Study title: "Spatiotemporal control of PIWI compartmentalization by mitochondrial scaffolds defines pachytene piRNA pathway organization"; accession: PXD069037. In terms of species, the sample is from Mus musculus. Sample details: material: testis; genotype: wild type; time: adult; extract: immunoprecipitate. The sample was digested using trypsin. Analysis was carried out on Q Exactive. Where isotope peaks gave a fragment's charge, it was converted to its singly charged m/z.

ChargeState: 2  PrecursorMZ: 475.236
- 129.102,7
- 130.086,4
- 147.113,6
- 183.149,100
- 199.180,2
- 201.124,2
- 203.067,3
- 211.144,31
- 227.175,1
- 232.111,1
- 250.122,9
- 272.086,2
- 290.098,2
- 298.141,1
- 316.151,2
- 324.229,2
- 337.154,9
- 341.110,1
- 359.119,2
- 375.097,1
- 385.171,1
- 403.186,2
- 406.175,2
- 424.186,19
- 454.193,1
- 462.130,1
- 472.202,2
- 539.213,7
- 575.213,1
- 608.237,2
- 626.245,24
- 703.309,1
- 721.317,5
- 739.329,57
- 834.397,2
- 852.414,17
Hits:
1) PILSDSSCK [0.99]
Modified residues: none; Intensity explained: 97%; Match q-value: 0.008; Source protein: Serine protease 1 (PRSS1, P00760); Measured neutral mass: 948.457 Da; Specificity: one end was not made by the enzyme
Fragment ions: y1-18 129.102, y1-17 130.086, y1 147.113, a2 183.149, internal IL-28 199.180, internal LS 201.124, internal SD 203.067, b2 211.144, internal IL 227.175, y2-18 232.111, y2 250.122, internal SDS-18 272.086, internal SDS 290.098, internal LSD-18 298.141, internal LSD 316.151, b3 324.229, y3 337.154, internal LSDS 403.186, y4-18 406.175, y4 424.186, y5 539.213, y6-18 608.237, y6 626.245, y7-18 721.317, y7 739.329, y8-18 834.397, y8 852.414